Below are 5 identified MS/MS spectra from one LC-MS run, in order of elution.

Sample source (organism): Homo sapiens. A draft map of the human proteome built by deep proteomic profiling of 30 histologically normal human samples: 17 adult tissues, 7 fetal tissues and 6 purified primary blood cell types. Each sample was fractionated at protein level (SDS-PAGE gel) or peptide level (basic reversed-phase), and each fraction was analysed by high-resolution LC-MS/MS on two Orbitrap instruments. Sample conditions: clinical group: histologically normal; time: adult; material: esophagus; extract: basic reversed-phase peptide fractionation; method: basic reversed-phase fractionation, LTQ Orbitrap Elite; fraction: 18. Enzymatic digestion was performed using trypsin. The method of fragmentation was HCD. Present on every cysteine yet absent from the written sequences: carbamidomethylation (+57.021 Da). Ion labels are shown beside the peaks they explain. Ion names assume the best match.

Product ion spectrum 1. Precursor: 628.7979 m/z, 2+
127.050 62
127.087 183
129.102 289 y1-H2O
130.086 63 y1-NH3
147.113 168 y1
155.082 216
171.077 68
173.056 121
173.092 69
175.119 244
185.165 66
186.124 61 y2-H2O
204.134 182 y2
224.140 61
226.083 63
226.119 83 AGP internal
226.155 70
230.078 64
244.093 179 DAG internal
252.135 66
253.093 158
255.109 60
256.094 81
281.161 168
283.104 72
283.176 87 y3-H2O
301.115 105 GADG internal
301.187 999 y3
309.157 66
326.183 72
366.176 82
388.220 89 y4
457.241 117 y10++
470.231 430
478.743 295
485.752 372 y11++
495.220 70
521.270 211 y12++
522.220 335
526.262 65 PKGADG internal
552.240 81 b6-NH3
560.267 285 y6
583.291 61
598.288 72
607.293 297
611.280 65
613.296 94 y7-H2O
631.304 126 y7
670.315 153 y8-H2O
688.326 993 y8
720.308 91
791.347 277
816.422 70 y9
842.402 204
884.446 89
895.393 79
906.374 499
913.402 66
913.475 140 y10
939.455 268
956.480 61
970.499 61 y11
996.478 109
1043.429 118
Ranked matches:
  (+43.01)-GDAGPKGADGSPGK (99%)
Monoisotopic mass: 1255.5793 Da | Matched intensity: 48% | Protein: Collagen alpha-1(I) chain (COL1A1, P02452)

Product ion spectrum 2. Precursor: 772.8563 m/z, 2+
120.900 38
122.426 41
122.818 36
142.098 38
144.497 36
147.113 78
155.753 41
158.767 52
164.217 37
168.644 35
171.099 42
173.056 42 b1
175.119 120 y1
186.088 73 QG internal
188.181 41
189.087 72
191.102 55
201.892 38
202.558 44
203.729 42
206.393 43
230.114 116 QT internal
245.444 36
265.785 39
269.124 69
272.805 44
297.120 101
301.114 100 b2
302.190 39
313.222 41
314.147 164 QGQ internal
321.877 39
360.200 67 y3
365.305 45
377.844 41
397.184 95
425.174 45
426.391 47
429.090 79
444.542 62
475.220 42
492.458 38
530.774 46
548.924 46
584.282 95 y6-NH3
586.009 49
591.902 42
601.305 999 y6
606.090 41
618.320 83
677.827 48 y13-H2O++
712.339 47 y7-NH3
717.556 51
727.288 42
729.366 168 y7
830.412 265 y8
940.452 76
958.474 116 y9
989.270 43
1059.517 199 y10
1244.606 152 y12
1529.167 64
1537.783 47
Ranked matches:
  (+43.01)-EQGQTQTQPGSGQR (99%)
Monoisotopic mass: 1543.6975 Da | Matched intensity: 54% | Protein: Cornulin (CRNN, Q9UBG3)

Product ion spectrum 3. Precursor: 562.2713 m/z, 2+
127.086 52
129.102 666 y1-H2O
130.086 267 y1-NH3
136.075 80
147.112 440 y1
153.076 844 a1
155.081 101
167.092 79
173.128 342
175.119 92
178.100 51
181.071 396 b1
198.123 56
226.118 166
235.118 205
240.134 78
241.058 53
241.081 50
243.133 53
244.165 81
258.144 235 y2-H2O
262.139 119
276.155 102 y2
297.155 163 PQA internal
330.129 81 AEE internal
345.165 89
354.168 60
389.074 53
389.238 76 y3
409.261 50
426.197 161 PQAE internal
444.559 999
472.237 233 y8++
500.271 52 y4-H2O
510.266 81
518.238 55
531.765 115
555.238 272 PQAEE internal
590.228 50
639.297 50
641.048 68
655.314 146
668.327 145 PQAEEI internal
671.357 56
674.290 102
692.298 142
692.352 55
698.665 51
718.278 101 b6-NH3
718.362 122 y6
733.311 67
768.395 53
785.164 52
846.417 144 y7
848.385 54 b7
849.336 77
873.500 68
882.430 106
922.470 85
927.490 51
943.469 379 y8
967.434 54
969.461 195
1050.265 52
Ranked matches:
  (+43.01)-HPQAEEIEK (99%)
Monoisotopic mass: 1122.5306 Da | Matched intensity: 51% | Protein: Envoplakin (EVPL, Q92817)

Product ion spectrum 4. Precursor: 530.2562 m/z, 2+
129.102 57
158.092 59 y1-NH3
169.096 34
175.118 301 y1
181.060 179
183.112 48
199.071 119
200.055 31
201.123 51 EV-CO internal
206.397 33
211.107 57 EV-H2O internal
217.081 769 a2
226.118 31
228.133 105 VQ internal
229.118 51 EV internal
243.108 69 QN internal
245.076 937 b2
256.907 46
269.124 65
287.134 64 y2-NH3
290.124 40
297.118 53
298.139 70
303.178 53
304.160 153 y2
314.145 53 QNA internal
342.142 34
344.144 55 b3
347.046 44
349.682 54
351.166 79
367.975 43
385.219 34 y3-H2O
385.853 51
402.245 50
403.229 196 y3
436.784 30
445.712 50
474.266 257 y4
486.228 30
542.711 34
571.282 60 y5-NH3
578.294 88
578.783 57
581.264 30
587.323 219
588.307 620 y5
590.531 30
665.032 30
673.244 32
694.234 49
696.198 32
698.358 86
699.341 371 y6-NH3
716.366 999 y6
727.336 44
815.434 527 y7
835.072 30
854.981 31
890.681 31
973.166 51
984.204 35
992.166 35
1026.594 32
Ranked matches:
  DEVQNAVQ(+0.98)R (99%)
Monoisotopic mass: 1058.4993 Da | Matched intensity: 72% | Protein: Collagen alpha-3(VI) chain (COL6A3, P12111)

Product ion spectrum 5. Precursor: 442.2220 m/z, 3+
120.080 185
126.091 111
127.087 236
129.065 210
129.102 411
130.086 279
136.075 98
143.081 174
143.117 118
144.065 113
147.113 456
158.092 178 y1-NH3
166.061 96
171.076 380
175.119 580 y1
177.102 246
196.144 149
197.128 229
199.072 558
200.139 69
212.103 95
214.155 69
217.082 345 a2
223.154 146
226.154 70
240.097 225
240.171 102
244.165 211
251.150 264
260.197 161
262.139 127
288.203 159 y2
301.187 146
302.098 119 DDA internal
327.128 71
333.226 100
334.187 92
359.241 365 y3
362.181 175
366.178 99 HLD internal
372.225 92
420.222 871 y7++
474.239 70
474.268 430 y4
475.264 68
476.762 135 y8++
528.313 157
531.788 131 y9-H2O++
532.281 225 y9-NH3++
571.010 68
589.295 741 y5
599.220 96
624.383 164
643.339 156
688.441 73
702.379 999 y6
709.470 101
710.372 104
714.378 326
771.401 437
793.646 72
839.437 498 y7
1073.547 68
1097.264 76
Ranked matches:
  (+42.01)-DSQLHLDDALR (99%)
Monoisotopic mass: 1323.6419 Da | Matched intensity: 41% | Protein: Myosin-13 (MYH13, Q9UKX3)